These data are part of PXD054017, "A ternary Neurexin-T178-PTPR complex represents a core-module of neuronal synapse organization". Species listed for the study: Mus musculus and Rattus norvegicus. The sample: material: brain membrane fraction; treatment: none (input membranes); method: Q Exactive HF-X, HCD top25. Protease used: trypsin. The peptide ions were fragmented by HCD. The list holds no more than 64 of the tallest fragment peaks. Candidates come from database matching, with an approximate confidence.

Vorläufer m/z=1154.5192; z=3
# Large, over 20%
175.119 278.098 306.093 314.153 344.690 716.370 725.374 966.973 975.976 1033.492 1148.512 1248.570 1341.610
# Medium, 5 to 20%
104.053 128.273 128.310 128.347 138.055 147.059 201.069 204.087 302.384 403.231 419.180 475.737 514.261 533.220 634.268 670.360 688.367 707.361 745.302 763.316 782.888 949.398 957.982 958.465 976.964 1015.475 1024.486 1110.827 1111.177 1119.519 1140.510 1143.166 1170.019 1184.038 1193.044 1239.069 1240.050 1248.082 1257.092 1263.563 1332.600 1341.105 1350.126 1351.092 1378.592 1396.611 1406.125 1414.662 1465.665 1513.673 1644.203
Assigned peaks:
immonium M: 104.053
y1: 175.119
a2: 278.098
b2: 306.093
y5 2+: 344.690
y3: 403.231
b3: 419.180
y7 2+: 475.737
y4-H2O: 514.261
b4: 533.220
b5: 634.268
y5-H2O: 670.360
y5: 688.367
y11-H2O 2+: 716.370
y11 2+: 725.374
b6-H2O: 745.302
b6: 763.316
y12 2+: 782.888
b7: 949.398
y16-H2O 2+: 966.973
y16 2+: 975.976
y17-H2O 2+: 1024.486
y17 2+: 1033.492
y28 3+: 1110.827
y28 3+ M+1: 1111.177
y19 2+: 1119.519
prec-H2O 3+: 1148.512
y20-H2O 2+: 1184.038
y20 2+: 1193.044
y22-H2O 2+: 1248.082
y22-NH3 2+: 1248.570
y22 2+: 1257.092
y23-H2O 2+: 1341.105
y23-NH3 2+: 1341.610
y23 2+: 1350.126
y24-NH3 2+: 1406.125
y24 2+: 1414.662
b25 2+: 1465.665
y26-NH3 2+: 1513.673
b28 2+: 1644.203
Assignment: MC[Propionamide]INTEWGAFGDDGSLEDIRTEFDRELDR (prob. 75%); alternatively anything else (prob. 25%)
Precursor neutral mass: 3460.536 Da